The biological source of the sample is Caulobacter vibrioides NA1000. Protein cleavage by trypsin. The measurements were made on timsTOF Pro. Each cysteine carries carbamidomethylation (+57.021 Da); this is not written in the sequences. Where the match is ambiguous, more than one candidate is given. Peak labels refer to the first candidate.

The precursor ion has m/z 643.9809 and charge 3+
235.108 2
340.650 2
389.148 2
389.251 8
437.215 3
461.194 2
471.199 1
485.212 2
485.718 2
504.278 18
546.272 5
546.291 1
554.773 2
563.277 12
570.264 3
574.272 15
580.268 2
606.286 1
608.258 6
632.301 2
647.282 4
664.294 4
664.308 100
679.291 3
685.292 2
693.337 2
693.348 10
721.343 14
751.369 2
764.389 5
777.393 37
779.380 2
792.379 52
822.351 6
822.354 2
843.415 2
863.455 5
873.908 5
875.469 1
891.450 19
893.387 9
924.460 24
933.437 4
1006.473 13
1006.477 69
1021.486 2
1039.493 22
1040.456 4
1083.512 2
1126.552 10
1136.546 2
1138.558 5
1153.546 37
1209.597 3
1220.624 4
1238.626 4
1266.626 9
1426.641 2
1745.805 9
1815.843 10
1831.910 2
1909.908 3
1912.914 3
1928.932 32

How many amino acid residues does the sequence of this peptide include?
It has 16 residues.

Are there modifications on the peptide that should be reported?
No, there is none to report.

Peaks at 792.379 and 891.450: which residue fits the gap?
Measured gap 99.071 versus residue mass 99.068: a match to valine (V).

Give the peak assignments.
389.251 [y3], 504.278 [y4], 664.308 [y5], 777.393 [y6], 924.460 [y7], 1039.493 [y8], 1138.558 [y9], 1209.597 [y10], 1745.805 [y14], 606.286 [y15³⁺], 437.215 [b4], 574.272 [b5], 721.343 [b6], 792.379 [b7], 891.450 [b8], 1006.473 [b9], 1153.546 [b10], 1266.626 [b11], 647.282 [y5-NH3], 1021.486 [y8-H2O], 693.348 [a6], 764.389 [a7], 863.455 [a8], 1238.626 [a11], 389.148 [ICD internal], 471.199 [DHFA internal]

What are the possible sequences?
IAHDHFAVDFICDTLR
Probability: 99%
Other possibilities: none